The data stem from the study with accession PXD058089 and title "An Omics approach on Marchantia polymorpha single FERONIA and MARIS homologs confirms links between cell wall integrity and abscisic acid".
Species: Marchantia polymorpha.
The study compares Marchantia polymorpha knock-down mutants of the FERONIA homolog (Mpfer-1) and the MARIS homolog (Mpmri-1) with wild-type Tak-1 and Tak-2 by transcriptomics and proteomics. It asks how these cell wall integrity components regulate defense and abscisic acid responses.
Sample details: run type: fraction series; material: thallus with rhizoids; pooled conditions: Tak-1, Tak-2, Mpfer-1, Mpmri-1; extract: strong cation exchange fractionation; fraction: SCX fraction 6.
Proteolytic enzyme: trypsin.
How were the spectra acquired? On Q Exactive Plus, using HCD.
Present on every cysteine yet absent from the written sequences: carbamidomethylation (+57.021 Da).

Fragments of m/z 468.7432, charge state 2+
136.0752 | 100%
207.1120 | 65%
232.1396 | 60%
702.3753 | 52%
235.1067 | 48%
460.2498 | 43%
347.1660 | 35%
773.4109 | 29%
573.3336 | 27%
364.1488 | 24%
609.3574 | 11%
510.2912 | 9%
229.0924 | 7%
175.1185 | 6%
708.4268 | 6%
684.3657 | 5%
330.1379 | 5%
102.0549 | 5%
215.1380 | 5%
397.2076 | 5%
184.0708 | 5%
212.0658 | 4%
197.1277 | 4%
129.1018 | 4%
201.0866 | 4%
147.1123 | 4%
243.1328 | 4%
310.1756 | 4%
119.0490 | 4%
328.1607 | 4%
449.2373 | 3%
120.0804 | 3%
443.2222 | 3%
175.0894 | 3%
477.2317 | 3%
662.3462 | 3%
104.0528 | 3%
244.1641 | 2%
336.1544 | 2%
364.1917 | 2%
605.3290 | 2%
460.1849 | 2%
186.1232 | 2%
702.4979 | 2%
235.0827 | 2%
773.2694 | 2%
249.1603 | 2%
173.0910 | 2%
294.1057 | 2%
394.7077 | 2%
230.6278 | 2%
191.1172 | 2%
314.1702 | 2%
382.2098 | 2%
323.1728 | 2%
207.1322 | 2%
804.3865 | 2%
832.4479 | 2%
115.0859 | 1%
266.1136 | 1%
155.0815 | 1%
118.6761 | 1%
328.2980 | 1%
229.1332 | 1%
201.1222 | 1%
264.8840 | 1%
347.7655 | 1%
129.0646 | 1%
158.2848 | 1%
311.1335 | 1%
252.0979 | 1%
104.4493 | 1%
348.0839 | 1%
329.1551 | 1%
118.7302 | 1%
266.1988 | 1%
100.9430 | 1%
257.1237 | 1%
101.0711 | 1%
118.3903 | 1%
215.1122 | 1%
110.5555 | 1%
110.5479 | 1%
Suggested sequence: YAEIIN(deam)GR
Confidence in the match: firm
PTMs: deamidation on N6 | Mass error: +0.6 ppm | Intensity explained: 79% | Backbone bonds with an ion: 7 of 7 | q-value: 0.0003 | Protein match: Chlorophyll a-b binding protein, chloroplastic (AXG93_948s1250, A0A176VHT1) | Protein positions: 104-111 | Taxon: Marchantia polymorpha | Measured neutral mass: 935.472 Da | Stretches of unproven order: none
Assigned peaks: Imm-E (102.0549), Imm-Y (136.0752), AE-CO internal (173.0910), y1 (175.1185), AE internal (201.0866), a2 (207.1120), y2-NH3 (215.1122), EI-CO internal (215.1380), y4++ (230.6278), y2 (232.1396), b2 (235.1067), EI internal (243.1328), AEI internal (314.1702), y3-H2O (329.1551), y3-NH3 (330.1379), a3 (336.1544), y3 (347.1660), b3 (364.1488), y4-NH3 (443.2222), a4 (449.2373), y4 (460.2498), b4 (477.2317), y5 (573.3336), y6-H2O (684.3657), y6 (702.3753), y7 (773.4109)